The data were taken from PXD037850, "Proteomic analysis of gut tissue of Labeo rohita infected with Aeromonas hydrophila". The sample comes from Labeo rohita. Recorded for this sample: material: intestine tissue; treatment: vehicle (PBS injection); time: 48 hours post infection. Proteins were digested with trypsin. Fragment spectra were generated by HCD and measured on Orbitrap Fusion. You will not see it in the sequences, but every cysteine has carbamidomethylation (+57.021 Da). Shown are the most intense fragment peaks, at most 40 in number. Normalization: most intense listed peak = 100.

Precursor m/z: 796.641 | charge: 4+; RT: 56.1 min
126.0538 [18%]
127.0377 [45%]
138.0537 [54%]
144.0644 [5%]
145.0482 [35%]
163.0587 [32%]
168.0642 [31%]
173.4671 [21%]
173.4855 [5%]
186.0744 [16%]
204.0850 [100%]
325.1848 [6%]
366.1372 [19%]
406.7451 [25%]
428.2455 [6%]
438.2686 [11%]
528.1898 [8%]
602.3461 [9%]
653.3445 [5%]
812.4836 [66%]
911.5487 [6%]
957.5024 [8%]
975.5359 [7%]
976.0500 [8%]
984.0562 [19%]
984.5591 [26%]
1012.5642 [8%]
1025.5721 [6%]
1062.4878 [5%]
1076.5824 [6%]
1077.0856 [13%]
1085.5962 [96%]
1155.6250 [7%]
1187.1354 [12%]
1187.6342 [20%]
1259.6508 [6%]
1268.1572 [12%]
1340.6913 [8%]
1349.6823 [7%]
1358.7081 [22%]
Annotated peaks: none
Match: unidentified